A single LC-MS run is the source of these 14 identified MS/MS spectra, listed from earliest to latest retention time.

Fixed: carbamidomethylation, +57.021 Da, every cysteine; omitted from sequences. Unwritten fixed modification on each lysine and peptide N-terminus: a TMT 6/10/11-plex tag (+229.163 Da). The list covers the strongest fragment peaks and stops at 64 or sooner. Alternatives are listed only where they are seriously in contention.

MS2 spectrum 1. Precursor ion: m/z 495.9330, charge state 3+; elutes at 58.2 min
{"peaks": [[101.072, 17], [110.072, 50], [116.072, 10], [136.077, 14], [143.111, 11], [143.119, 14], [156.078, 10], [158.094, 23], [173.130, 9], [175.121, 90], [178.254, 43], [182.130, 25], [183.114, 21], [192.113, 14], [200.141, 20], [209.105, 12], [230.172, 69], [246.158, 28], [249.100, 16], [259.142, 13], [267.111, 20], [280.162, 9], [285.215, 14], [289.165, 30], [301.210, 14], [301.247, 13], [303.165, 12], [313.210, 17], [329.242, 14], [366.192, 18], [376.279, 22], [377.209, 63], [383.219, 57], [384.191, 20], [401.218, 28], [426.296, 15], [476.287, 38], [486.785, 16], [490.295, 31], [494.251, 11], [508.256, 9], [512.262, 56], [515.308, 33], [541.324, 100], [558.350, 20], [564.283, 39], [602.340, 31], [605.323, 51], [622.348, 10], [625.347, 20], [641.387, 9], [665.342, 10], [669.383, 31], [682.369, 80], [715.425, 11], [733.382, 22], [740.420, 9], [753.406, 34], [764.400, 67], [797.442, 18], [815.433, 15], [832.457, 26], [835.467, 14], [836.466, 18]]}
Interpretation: M[+15.9949]LDQAGLEHAR
Probability: 0.99
Alternatives: none found
Error: +11.0 ppm; Protein's organism: Desulfitobacterium hafniense; Observed mass: 1484.777 Da
Assignments: 541.32: b3-CH4SO+ | 175.12: y1+ | 682.37: y6+ | 230.17: whole tag | 377.21: b1+ | 383.22: y3+ | 512.26: y4+ | 605.32: b3+ | 110.07: imm H | 753.41: y7+ | 669.38: b4-CH4SO+ | 490.30: b2+ | 246.16: y2+ | 158.09: y1-NH3+ | 733.38: b4+ | 625.35: y5+ | 797.44: b6-CH4SO+ | 366.19: y3-NH3+ | 101.07: imm Q | 426.30: b2-CH4SO+ | 192.11: y3++ | 494.25: y4-H2O+ | 665.34: y6-NH3+ | 740.42: b5-CH4SO+

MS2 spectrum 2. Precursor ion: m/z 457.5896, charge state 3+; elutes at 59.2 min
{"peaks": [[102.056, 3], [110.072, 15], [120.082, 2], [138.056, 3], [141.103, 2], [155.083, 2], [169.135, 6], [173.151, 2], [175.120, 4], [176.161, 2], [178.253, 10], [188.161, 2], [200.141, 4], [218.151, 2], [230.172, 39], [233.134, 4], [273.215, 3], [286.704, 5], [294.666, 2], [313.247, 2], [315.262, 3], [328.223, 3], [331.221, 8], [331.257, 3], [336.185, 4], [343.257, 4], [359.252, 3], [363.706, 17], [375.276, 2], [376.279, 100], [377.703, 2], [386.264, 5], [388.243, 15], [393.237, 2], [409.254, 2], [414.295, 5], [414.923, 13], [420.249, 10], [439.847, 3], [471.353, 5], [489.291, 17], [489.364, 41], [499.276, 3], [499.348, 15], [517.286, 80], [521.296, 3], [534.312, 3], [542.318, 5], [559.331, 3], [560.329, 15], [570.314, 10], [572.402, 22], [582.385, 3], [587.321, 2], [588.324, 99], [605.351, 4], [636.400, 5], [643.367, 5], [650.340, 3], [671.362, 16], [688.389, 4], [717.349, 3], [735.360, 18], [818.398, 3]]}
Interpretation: TGEAM[+15.9949]M[+15.9949]IK
Probability: 0.99
Alternatives: none found
Error: +8.6 ppm; Protein's organism: Desulfitobacterium hafniense; Observed mass: 1369.747 Da
Assignments: 376.28: y1+ | 588.32: b4+ | 517.29: b3+ | 489.36: y2+ | 230.17: whole tag | 572.40: y3-CH4SO+ | 735.36: b5+ | 489.29: a3+ | 671.36: b5-CH4SO+ | 560.33: a4+ | 388.24: b2+ | 570.31: b4-H2O+ | 331.22: b1+ | 471.35: y2-H2O+ | 636.40: y3+ | 359.25: y1-NH3+ | 818.40: b6-CH4SO+ | 102.06: imm E | 717.35: b5-H2O+ | 499.28: b3-H2O+

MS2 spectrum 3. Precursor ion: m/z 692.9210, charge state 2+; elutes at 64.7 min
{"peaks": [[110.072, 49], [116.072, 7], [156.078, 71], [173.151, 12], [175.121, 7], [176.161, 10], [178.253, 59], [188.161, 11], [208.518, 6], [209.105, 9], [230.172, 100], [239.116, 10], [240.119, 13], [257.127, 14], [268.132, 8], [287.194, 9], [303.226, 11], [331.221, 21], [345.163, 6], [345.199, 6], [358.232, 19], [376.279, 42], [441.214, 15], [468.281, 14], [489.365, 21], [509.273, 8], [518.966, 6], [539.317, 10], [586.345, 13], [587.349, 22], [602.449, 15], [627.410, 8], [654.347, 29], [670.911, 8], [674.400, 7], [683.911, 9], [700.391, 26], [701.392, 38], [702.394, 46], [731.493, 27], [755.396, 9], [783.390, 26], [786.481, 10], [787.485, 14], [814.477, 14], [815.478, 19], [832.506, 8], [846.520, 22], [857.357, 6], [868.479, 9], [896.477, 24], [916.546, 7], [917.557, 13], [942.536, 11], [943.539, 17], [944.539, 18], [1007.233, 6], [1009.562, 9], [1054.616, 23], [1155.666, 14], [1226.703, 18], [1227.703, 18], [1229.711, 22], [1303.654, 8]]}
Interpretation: THADEILK
Probability: 0.99
Alternatives: none found
Error: +10.6 ppm; Protein's organism: Desulfitobacterium hafniense; Observed mass: 1383.827 Da
Assignments: 230.17: whole tag | 110.07: imm H | 376.28: y1+ | 654.35: b4+ | 731.49: y4+ | 783.39: b5+ | 896.48: b6+ | 1054.62: y7+ | 846.52: y5+ | 489.37: y2+ | 331.22: b1+ | 602.45: y3+ | 468.28: b2+ | 917.56: y6+ | 303.23: a1+ | 539.32: b3+ | 868.48: a6+ | 683.91: prec-H2O++ | 1009.56: b7+ | 755.40: a5+

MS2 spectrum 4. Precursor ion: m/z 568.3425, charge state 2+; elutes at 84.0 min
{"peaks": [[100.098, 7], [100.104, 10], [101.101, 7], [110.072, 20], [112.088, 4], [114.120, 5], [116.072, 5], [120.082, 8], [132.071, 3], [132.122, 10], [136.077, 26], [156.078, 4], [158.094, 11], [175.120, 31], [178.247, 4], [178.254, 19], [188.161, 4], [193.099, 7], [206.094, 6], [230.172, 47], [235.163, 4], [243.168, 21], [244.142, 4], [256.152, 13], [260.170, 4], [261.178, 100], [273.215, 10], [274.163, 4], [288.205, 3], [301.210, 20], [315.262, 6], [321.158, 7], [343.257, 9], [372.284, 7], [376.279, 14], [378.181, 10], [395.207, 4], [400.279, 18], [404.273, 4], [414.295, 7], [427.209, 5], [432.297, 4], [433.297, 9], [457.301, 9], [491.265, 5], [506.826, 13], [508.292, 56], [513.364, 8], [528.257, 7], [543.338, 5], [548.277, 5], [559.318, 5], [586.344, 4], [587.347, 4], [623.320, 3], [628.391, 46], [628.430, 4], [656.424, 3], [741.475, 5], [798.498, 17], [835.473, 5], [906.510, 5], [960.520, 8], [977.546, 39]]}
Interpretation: AVIDLGYR
Probability: 0.99
Alternatives: none found
Error: +9.2 ppm; Protein's organism: Desulfitobacterium hafniense; Observed mass: 1134.670 Da
Assignments: 508.29: y4+ | 230.17: whole tag | 628.39: b4+ | 175.12: y1+ | 136.08: imm Y | 301.21: b1+ | 400.28: b2+ | 798.50: b6+ | 158.09: y1-NH3+ | 273.22: a1+ | 378.18: y3-NH3+ | 513.36: b3+ | 321.16: y2-NH3+ | 372.28: a2+ | 741.48: b5+ | 491.27: y4-NH3+ | 835.47: y7+ | 112.09: imm R-NH3 | 395.21: y3+ | 623.32: y5+

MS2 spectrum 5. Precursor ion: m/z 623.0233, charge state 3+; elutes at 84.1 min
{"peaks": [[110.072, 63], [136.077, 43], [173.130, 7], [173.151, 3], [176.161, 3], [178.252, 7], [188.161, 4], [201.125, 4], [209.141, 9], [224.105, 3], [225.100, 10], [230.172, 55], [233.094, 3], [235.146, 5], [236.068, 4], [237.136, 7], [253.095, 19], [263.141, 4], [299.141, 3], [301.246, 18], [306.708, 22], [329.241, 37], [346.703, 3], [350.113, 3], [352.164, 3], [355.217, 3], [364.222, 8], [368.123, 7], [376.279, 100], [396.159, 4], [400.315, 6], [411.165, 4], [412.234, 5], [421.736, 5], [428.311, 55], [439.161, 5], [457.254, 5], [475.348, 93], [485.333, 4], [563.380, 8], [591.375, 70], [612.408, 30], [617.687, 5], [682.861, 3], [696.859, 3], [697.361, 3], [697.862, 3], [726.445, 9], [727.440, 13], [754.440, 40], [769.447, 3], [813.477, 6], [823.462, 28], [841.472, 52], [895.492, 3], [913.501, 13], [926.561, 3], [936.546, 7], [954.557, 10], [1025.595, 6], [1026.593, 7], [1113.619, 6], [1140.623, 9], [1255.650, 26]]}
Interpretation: VVYYSLADDHVK
Probability: 0.99
Alternatives: none found
Error: +10.0 ppm; Protein's organism: Desulfitobacterium hafniense; Observed mass: 1866.048 Da
Assignments: 376.28: y1+ | 475.35: y2+ | 591.38: b3+ | 110.07: imm H | 428.31: b2+ | 230.17: whole tag | 841.47: b5+ | 136.08: imm Y | 754.44: b4+ | 329.24: b1+ | 612.41: y3+ | 823.46: b5-H2O+ | 1255.65: b9+ | 306.71: y3++ | 253.10: internal DH | 301.25: a1+ | 913.50: y6+ | 727.44: y4+ | 954.56: b6+ | 225.10: internal DH-CO | 1140.62: b8+ | 726.45: a4+ | 209.14: internal HV-CO | 364.22: y4++ | 563.38: a3+ | 368.12: internal DDH | 936.55: b6-H2O+ | 1026.59: y7+ | 237.14: internal HV | 173.13: internal SL-CO | 1025.60: b7+ | 1113.62: y8+ | 813.48: a5+ | 400.32: a2+ | 457.25: y6++ | 421.74: y5++ | 439.16: internal ADDH | 235.15: internal VY-CO | 201.13: internal SL | 263.14: internal VY | 697.86: b10++ M+2 | 926.56: a6+ | 352.16: internal DHV | 355.22: y4-H2O++ | 895.49: y6-H2O+ | 697.36: b10++ M+1 | 696.86: b10++

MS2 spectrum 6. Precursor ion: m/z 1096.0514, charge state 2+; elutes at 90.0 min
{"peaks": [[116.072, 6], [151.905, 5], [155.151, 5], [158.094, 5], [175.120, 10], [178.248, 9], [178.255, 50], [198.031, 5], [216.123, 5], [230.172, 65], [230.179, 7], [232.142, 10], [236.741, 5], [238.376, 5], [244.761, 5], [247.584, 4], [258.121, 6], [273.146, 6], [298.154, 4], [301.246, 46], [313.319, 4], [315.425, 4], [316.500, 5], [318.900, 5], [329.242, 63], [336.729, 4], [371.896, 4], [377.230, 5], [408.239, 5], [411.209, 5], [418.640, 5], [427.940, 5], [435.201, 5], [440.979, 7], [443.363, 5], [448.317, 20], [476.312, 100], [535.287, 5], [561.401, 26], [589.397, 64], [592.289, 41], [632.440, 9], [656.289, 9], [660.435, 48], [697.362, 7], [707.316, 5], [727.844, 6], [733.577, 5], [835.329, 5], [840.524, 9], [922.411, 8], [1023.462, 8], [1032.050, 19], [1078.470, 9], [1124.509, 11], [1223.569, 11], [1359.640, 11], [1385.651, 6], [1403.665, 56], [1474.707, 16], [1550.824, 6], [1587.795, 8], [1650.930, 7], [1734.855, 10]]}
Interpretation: VFIAPM[+15.9949]VTTTNDNYM[+15.9949]GR
Probability: 0.90
Alternatives: none found
Error: +10.5 ppm; Protein's organism: Desulfitobacterium hafniense; Observed mass: 2190.088 Da
Assignments: 476.31: b2+ | 230.17: whole tag | 589.40: b3+ | 329.24: b1+ | 660.44: b4+ | 301.25: a1+ | 592.29: y5-CH4SO+ | 561.40: a3+ | 448.32: a2+ | 1223.57: y11-CH4SO+ | 1124.51: y10-CH4SO+ | 232.14: y2+ | 175.12: y1+ | 656.29: y5+ | 840.52: b6-CH4SO+ | 632.44: a4+ | 1023.46: y9-CH4SO+ | 922.41: y8-CH4SO+ | 707.32: y6-CH4SO+ | 158.09: y1-NH3+

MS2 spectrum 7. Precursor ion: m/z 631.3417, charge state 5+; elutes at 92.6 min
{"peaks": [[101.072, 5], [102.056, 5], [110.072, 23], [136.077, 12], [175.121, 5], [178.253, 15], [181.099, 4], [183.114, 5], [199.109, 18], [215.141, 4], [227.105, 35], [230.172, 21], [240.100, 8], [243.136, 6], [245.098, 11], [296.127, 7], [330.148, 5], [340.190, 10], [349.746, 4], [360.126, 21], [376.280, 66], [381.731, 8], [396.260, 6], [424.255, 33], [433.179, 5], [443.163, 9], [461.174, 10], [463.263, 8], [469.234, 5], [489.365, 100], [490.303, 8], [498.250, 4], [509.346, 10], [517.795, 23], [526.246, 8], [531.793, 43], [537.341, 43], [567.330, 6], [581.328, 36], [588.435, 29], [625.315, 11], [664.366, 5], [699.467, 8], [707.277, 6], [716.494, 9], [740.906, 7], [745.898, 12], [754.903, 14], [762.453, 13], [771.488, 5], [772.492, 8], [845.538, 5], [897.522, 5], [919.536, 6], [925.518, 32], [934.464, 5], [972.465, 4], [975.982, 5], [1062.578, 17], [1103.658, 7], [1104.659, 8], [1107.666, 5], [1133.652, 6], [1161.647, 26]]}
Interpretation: GHIPGAYHVPSYPM[+15.9949]DTPELEQVLK
Probability: 0.99
Alternatives: none found
Error: +9.6 ppm; Protein's organism: Desulfitobacterium hafniense; Observed mass: 3151.672 Da
Assignments: 489.37: y2+ | 376.28: y1+ | 537.34: b3+ | 531.79: b8++ | 581.33: b9++ | 227.11: internal PE | 424.26: b2+ | 925.52: b7+ | 588.44: y3+ | 1161.65: b9+ | 110.07: imm H | 360.13: internal PM[+15.9949]D | 230.17: whole tag | 199.11: internal TP | 1062.58: b8+ | 754.90: b12++ | 762.45: b6+ | 745.90: b12-H2O++ | 136.08: imm Y | 625.32: internal PGAYHV | 245.10: internal PM[+15.9949] | 461.17: internal PM[+15.9949]DT | 340.19: internal PEL | 509.35: a3+ | 716.49: y4+ | 526.25: internal PGAYH | 699.47: y4-NH3+ | 381.73: b6++ | 463.26: b7++ | 243.14: internal EL | 1133.65: a9+ | 396.26: a2+ | 707.28: internal PSYPM[+15.9949]D | 102.06: imm E | 101.07: imm Q | 845.54: y5+ | 664.37: b11-H2O++ | 975.98: b16-H2O++ | 469.23: internal PELE | 897.52: a7+ | 934.46: b15++ | 181.10: internal TP-H2O | 215.14: internal EL-CO

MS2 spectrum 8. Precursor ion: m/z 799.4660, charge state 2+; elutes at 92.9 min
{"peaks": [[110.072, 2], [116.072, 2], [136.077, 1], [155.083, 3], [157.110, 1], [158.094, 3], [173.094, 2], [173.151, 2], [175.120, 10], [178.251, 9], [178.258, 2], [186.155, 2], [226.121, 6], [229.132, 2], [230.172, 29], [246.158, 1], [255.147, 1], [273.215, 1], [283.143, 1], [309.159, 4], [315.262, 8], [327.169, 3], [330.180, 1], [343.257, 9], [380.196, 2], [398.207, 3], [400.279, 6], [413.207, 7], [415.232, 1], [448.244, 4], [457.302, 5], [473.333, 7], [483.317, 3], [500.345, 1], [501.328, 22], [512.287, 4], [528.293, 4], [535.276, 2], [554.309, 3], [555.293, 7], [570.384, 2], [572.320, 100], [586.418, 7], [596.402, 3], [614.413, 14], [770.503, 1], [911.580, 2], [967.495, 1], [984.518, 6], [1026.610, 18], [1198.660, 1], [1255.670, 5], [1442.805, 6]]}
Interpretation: IGTLPSLDPGATAR
Probability: 0.99
Alternatives: none found
Error: +8.5 ppm; Protein's organism: Desulfitobacterium hafniense; Observed mass: 1596.917 Da
Assignments: 572.32: y6+ | 230.17: whole tag | 501.33: b3+ | 1026.61: b8+ | 614.41: b4+ | 175.12: y1+ | 343.26: b1+ | 315.26: a1+ | 473.33: a3+ | 555.29: y6-NH3+ | 586.42: a4+ | 413.21: internal PSLD | 400.28: b2+ | 984.52: y10+ | 226.12: internal PGA | 1255.67: y13+ | 483.32: b3-H2O+ | 554.31: y6-H2O+ | 327.17: internal PGAT | 155.08: internal PG | 158.09: y1-NH3+ | 596.40: b4-H2O+ | 398.21: internal PGATA | 911.58: b7+ | 229.13: y2-NH3+ | 173.09: internal AT | 330.18: y3-NH3+ | 246.16: y2+ | 157.11: y1-H2O+ | 1198.66: y12+ | 967.50: y10-NH3+

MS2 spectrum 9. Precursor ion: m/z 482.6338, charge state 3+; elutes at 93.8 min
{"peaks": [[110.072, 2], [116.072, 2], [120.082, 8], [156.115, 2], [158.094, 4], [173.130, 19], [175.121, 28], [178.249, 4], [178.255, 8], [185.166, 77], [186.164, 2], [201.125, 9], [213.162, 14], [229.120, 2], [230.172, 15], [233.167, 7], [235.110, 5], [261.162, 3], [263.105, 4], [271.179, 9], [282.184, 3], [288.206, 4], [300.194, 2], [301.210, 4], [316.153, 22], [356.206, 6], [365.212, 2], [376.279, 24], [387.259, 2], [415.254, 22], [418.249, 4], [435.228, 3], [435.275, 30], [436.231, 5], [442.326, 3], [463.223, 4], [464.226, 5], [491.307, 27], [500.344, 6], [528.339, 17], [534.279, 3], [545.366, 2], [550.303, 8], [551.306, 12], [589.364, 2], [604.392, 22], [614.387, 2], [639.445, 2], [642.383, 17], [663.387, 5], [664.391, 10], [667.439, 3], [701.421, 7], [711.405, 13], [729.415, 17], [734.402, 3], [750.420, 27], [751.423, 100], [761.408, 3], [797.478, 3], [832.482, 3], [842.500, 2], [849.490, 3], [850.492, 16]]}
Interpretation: ANLNSLLDK
Probability: 0.99
Alternatives: none found
Error: +9.7 ppm; Protein's organism: Desulfitobacterium hafniense; Observed mass: 1444.880 Da
Assignments: 491.31: y2+ | 376.28: y1+ | 415.25: b2+ | 604.39: y3+ | 642.38: b4+ | 729.42: b5+ | 528.34: b3+ | 230.17: whole tag | 711.41: b5-H2O+ | 701.42: a5+ | 500.34: a3+ | 301.21: b1+ | 387.26: a2+ | 842.50: b6+ | 614.39: a4+

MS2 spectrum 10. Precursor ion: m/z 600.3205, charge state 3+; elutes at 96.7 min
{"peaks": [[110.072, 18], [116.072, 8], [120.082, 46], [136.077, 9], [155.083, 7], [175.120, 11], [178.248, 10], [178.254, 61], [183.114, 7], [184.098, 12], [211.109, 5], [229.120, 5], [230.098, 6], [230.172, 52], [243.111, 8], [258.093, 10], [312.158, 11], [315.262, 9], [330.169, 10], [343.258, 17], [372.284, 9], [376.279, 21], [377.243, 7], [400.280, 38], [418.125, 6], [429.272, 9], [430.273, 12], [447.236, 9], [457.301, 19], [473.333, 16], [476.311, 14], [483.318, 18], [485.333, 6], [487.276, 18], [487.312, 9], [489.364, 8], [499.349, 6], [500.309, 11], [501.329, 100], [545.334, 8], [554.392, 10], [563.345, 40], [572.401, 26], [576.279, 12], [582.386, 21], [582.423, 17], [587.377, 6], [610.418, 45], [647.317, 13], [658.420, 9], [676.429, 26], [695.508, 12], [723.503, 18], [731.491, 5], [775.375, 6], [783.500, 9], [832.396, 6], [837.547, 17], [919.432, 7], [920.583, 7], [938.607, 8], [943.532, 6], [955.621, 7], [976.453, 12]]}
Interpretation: FVSIFGSGQAENSAR
Probability: 0.99
Alternatives: none found
Error: +10.2 ppm; Protein's organism: Desulfitobacterium hafniense; Observed mass: 1797.940 Da
Assignments: 230.17: whole tag | 120.08: imm F | 563.35: b3+ | 676.43: b4+ | 476.31: b2+ | 647.32: y6+ | 976.45: y10+ | 576.28: y5+ | 175.12: y1+ | 658.42: b4-H2O+ | 447.24: y4+ | 545.33: b3-H2O+ | 377.24: b1+ | 919.43: y9+ | 832.40: y8+ | 775.38: y7+

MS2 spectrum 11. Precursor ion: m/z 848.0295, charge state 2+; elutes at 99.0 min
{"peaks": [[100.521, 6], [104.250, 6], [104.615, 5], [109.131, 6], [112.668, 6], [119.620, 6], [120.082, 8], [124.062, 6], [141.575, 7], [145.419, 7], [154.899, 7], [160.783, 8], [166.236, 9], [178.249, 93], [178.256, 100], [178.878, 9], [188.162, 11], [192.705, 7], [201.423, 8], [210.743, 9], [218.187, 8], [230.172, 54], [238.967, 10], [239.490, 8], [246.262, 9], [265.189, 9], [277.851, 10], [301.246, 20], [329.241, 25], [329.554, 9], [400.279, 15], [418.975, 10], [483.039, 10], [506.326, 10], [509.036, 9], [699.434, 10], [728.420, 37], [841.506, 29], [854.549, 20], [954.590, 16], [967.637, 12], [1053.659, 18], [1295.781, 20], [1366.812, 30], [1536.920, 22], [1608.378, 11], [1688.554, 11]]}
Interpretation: VAAQEILVVTPAVR
Probability: 0.90
Alternatives: none found
Error: +8.9 ppm; Protein's organism: Desulfitobacterium hafniense; Observed mass: 1694.044 Da
Assignments: 230.17: whole tag | 728.42: b5+ | 1366.81: y13+ | 841.51: b6+ | 329.24: b1+ | 301.25: a1+ | 1295.78: y12+ | 854.55: y8+ | 1053.66: b8+ | 954.59: b7+ | 400.28: b2+ | 967.64: y9+

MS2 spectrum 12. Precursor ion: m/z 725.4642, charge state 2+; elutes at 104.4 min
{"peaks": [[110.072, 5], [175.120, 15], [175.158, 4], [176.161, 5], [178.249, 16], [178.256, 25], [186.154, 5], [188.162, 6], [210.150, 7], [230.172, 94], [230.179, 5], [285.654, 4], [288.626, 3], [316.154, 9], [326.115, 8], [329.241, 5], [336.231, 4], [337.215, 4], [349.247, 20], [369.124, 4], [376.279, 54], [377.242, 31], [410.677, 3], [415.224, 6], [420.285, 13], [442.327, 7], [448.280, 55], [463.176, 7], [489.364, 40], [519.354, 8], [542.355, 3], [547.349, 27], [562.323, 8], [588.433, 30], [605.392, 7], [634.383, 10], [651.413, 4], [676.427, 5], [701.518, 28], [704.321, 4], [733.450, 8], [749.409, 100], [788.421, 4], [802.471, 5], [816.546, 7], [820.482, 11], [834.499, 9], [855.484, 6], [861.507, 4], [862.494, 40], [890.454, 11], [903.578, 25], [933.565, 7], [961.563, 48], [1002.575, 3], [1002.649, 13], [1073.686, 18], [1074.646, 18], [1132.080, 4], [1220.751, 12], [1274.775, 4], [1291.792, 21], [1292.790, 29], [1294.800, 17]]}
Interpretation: FAVSDIVIK
Probability: 0.99
Alternatives: none found
Error: +9.0 ppm; Protein's organism: Desulfitobacterium hafniense; Observed mass: 1448.914 Da
Assignments: 749.41: b5+ | 230.17: whole tag | 448.28: b2+ | 376.28: y1+ | 961.56: b7+ | 489.36: y2+ | 862.49: b6+ | 377.24: b1+ | 588.43: y3+ | 701.52: y4+ | 547.35: b3+ | 903.58: y6+ | 349.25: a1+ | 1073.69: y8+ | 1074.65: b8+ | 1002.65: y7+ | 420.29: a2+ | 634.38: b4+ | 316.15: internal SDI | 834.50: a6+ | 519.35: a3+ | 816.55: y5+ | 933.57: a7+ | 415.22: internal VSDI

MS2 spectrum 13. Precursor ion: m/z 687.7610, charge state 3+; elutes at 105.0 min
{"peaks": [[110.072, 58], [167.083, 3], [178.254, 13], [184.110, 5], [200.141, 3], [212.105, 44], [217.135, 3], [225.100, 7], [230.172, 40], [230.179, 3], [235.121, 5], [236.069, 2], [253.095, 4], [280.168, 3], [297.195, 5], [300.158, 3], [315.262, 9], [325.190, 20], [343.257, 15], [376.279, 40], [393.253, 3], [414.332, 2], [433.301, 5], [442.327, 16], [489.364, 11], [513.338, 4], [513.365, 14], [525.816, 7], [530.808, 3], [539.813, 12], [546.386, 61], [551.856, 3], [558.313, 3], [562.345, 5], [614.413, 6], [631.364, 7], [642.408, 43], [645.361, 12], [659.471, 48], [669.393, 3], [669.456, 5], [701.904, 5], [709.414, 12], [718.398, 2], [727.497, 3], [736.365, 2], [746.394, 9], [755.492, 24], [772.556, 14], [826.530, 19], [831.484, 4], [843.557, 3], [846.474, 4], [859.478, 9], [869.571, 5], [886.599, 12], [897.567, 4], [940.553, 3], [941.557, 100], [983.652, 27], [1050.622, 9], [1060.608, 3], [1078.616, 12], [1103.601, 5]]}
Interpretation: LVAELADHPNIIGIK
Probability: 0.99
Alternatives: none found
Error: +10.3 ppm; Protein's organism: Desulfitobacterium hafniense; Observed mass: 2060.261 Da
Assignments: 941.56: b7+ | 546.39: y3+ | 110.07: imm H | 659.47: y4+ | 212.11: internal PN | 642.41: b4+ | 376.28: y1+ | 230.17: whole tag | 983.65: y7+ | 755.49: b5+ | 325.19: internal PNI | 826.53: b6+ | 442.33: b2+ | 343.26: b1+ | 772.56: y5+ | 513.37: b3+ | 539.81: b8++ | 1078.62: b8+ | 645.36: b10++ | 886.60: y6+ | 489.36: y2+ | 1050.62: a8+ | 315.26: a1+ | 225.10: internal DH-CO | 614.41: a4+ | 235.12: internal HP | 184.11: internal PN-CO | 701.90: b11++ | 869.57: y6-NH3+ | 253.10: internal DH | 300.16: internal VAE | 1060.61: b8-H2O+ | 727.50: a5+ | 530.81: b8-H2O++ | 414.33: a2+
Probable second peptide in the scan: VGGDSTLPFLHFEGK [z=3] - 433.30: y2+ | 558.31: b4+ | 562.35: y3+ | 709.41: y4+ | 746.39: b6+ | 846.47: y5+ | 859.48: b7+ | 1103.60: b9+

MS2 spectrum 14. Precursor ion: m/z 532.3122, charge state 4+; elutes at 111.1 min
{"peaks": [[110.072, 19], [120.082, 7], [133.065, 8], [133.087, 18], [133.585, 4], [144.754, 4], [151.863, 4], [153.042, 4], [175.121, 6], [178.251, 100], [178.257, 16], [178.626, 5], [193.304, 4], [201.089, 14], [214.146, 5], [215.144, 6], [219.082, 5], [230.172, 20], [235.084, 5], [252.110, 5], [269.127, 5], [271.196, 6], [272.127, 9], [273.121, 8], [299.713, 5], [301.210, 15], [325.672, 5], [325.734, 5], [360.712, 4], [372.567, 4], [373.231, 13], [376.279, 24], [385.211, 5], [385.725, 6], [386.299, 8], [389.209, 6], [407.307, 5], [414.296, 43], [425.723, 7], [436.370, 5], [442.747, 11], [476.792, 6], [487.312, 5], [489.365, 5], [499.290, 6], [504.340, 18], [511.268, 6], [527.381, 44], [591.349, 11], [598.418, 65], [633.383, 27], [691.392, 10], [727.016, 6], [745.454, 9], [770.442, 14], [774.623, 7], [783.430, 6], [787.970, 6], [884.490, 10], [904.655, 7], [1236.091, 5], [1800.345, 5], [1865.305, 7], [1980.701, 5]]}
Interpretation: ALLAM[+15.9949]AEALLNHEQK
Probability: 0.99
Alternatives: none found
Error: +10.6 ppm; Protein's organism: Desulfitobacterium hafniense; Observed mass: 2125.220 Da
Assignments: 598.42: b4+ | 527.38: b3+ | 414.30: b2+ | 633.38: y3+ | 376.28: y1+ | 230.17: whole tag | 110.07: imm H | 504.34: y2+ | 301.21: b1+ | 201.09: internal AE | 770.44: y4+ | 442.75: y5++ | 591.35: y8++ | 691.39: y10++ | 884.49: y5+ | 745.45: b5+ | 272.13: internal AEA | 386.30: a2+ | 385.73: y4++ | 499.29: y6++ | 385.21: internal AEAL | 252.11: internal NH | 219.08: internal AM[+15.9949] | 487.31: y2-NH3+

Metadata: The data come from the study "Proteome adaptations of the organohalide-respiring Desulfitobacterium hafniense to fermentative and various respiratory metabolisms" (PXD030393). Sample species: Desulfitobacterium hafniense DCB-2. Sample conditions: strain: DCB-2; material: cells; extract: OFF-Gel peptide fraction; fraction: 05. Protease for the digest: trypsin. Setup: Orbitrap Fusion Lumos, HCD.